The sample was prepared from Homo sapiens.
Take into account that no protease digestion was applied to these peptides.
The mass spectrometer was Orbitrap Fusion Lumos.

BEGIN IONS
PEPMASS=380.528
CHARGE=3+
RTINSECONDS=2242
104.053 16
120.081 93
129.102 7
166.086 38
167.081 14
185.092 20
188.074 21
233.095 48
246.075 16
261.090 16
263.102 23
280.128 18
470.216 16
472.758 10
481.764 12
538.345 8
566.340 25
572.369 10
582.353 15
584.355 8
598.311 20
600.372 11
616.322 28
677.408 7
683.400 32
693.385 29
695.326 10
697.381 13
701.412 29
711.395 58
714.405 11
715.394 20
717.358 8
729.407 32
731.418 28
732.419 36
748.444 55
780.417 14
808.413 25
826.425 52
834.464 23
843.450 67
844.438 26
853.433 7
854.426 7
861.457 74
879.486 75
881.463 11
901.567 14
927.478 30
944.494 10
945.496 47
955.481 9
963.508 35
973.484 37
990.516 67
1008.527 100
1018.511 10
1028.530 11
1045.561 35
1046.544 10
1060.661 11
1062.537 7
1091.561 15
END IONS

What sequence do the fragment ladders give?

Precursor record: m/z 380.528 | charge 3+ | neutral mass 1138.562 Da.

Reading the y ions from the C-terminus, with water plus a proton (19.018) as the start:
y1 166.086: +147.068 = F
y2 280.128: +114.042 = N
y ion 677.408: +397.280 = an unresolved gap
y ion 748.444: +71.036 = A
y ion 879.486: +131.042 = M
y ion 1008.527: +129.041 = E
Subtracting the last y ion from MH+: 131.04 = M

That gives MEMA[397.280 Da]NF; these steps do not settle the rest.

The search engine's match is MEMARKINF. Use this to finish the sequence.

397.280: RKI, 397.280 by calculation
The peptide's calculated mass is 1138.563 Da.

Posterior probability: 0.99
Peaks accounted for: imm(M) 104.053; imm(F) 120.081; y1 166.086; a2 233.095; b2 261.090; y2-NH3 263.102; y2 280.128; y5 677.408; y6-NH3 731.418; y6 748.444; y7 879.486; y8-H2O 990.516; y8 1008.527